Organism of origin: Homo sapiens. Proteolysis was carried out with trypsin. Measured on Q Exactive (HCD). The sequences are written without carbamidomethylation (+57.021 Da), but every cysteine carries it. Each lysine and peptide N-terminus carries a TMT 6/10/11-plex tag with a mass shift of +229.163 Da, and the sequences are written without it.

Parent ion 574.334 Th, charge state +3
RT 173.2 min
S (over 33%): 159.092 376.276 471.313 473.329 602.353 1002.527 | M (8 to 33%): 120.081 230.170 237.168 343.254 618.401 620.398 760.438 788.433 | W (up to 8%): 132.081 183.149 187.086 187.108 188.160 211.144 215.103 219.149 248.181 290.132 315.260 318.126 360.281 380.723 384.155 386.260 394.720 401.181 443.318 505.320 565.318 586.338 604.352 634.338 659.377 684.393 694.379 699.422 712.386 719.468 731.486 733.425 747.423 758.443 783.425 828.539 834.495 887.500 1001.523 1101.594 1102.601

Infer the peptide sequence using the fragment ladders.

With m/z 574.334 and charge 3+, the precursor has a neutral mass of 1719.980 Da.

The y ladder begins at 19.018 (water plus a proton) and is read from the C-terminus:
y1 376.276: +357.258 = K(+229.16)
y2 473.329: +97.053 = P
y3 620.398: +147.069 = F
y4 719.468: +99.070 = V
y5 834.495: +115.027 = D
Spacing between the final y ion and MH+: 886.49 = an open gap

b series, N-terminal residue first, counted from a proton (1.007):
b1 343.254: +342.247 = L/I with the terminal +229.16
b2 471.313: +128.059 = Q
b3 602.353: +131.040 = M
b4 788.433: +186.080 = W
b5 887.500: +99.067 = V
b6 1002.527: +115.027 = D
b7 1101.594: +99.067 = V
What is left from the last b ion to MH+ less water: 601.38 = an open gap

LQMWVDVFPK matches; calculated mass 1719.979 Da. The mass differences alone cannot distinguish L from I.

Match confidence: 99%
Peaks accounted for: 120.081 -> imm(F) | 159.092 -> imm(W) | 187.108 -> internal VD-CO | 215.103 -> internal VD | 230.170 -> intact tag | 237.168 -> y2++ | 290.132 -> internal MW-CO | 315.260 -> a1 | 318.126 -> internal MW | 343.254 -> b1 | 376.276 -> y1 | 401.181 -> internal WVD | 443.318 -> a2 | 471.313 -> b2 | 473.329 -> y2 | 602.353 -> b3 | 620.398 -> y3 | 719.468 -> y4 | 760.438 -> a4 | 788.433 -> b4 | 834.495 -> y5 | 887.500 -> b5 | 1002.527 -> b6 | 1101.594 -> b7